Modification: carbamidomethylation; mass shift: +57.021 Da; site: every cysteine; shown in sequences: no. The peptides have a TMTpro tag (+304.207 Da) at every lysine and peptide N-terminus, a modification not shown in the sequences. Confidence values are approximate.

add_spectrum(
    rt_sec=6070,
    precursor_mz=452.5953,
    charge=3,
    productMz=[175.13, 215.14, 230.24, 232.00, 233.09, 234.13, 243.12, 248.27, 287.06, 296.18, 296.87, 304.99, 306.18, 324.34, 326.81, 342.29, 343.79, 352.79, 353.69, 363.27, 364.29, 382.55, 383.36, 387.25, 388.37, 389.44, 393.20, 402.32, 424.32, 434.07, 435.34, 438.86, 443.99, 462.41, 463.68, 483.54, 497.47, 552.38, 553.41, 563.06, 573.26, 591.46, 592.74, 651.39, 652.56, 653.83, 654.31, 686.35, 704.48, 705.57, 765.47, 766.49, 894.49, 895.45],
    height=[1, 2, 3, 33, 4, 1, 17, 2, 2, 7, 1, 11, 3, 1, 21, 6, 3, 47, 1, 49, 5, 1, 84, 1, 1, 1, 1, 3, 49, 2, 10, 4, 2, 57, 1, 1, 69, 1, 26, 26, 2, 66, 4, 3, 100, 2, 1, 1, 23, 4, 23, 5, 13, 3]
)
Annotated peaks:
mz,ion
363.27,y3+
462.41,y4+
296.18,y5++
704.48,y6+
352.79,y6++
402.32,y7++
553.41,b2+
652.56,b3+
326.81,b3++
765.47,b4+
383.36,b4++
894.49,b5+
497.47,b6++
563.06,b7++
215.14,y2-NH3+
343.79,y6-H2O++
438.86,b5-H2O++
232.00,y4++ or y2+
591.46,y5+ or b8++
364.29,y3+ 13C
705.57,y6+ 13C
766.49,b4+ 13C
895.45,b5+ 13C
Call: TFVLEVMGR, 0.99
Modified residues: only the fixed ones | Monoisotopic mass: 1354.7603 Da | Error: +2.7 ppm | Explained intensity: 83% | Bond coverage: 6 of 8 | Precursor neutral mass: 1354.764 Da

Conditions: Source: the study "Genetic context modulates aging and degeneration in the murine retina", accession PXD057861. Taxonomy: Mus musculus. Sample conditions: material: retina; mixed conditions: nine mouse strains at 4, 12 and 18 months, both sexes, plus pooled carrier channel. The proteins underwent trypsin digestion. For these measurements the instrument was Orbitrap Eclipse and fragmentation was done by CID. Fragment masses are of low resolution, good to about 0.5 m/z.